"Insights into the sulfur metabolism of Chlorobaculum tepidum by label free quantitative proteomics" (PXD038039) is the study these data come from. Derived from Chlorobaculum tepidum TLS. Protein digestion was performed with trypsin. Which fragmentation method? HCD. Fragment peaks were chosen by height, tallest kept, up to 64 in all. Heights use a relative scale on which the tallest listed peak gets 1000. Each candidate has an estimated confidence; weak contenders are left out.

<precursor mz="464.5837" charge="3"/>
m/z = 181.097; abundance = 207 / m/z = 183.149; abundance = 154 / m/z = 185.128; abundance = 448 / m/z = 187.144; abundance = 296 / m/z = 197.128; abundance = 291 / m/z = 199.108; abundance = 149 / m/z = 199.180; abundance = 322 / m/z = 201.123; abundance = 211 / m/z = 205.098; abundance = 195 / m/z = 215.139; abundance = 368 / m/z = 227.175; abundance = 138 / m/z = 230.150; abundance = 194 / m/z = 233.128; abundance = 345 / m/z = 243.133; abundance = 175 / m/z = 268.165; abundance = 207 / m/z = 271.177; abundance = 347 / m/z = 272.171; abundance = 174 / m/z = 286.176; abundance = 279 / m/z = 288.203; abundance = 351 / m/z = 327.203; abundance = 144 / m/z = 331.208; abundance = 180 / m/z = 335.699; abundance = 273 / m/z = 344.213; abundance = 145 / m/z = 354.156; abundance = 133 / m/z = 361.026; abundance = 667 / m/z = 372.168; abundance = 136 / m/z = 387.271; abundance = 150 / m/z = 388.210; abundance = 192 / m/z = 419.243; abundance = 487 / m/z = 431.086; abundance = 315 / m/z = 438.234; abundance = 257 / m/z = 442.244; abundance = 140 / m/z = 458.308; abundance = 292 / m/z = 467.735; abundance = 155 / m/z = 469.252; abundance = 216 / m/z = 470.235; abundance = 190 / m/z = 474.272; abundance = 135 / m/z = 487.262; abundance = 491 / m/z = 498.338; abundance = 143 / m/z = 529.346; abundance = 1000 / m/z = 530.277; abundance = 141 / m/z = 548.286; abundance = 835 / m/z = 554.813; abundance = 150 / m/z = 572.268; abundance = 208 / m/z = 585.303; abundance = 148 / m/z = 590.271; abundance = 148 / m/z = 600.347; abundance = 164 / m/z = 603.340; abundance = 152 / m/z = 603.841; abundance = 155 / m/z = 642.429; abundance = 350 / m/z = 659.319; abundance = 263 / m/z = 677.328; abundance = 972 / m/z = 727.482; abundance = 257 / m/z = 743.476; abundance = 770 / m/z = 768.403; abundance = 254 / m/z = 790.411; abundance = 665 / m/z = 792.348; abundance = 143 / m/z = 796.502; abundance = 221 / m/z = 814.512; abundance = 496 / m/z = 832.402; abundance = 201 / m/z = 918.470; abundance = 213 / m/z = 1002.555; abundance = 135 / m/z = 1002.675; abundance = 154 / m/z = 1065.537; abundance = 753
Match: PTKFQLEEMLR
Match confidence: 0.99
Molecular formula: C62H102N16O18S
Monoisotopic mass: 1390.7279 Da
Bonds covered: 8 of 10
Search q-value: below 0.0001
From protein: Small ribosomal subunit protein uS2 (rpsB, Q8KBK6)
Location: 2-12
Order not shown by the fragments: P1-T2, L10-R11
Annotated peaks: 181.097 [b2-H2O], 199.108 [b2], 271.177 [y2-NH3], 288.203 [y2], 327.203 [b3], 419.243 [y3], 474.272 [b4], 530.277 [y4-H2O], 548.286 [y4], 585.303 [b5-NH3], 659.319 [y5-H2O], 677.328 [y5], 790.411 [y6], 918.470 [y7], 1065.537 [y8]